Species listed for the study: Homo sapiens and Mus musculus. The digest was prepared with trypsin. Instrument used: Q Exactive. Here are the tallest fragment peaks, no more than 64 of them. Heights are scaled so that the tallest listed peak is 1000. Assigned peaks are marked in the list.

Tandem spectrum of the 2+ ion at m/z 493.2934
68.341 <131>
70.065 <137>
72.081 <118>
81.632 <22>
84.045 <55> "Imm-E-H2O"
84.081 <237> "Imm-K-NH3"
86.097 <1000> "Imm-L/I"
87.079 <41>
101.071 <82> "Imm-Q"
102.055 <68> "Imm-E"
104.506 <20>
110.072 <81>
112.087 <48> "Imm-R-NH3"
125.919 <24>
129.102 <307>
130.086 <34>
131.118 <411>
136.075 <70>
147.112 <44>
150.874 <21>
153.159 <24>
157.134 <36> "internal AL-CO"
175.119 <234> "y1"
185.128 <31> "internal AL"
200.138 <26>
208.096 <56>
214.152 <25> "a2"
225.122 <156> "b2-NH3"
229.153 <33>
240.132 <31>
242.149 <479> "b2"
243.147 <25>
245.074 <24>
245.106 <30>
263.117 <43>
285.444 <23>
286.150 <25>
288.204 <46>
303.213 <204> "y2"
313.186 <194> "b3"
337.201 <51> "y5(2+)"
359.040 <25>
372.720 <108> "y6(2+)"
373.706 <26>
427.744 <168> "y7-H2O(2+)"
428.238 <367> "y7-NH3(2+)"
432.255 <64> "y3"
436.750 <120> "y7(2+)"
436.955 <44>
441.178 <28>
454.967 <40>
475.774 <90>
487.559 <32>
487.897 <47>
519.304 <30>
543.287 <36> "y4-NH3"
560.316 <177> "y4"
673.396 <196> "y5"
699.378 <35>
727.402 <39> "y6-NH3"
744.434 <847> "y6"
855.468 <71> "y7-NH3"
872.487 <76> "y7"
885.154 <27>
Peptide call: LQALQEKR, 99%
Theoretical neutral mass: 984.5716 Da
Intensity explained: 69%
Bond coverage: 7 of 7
Observed mass: 984.572 Da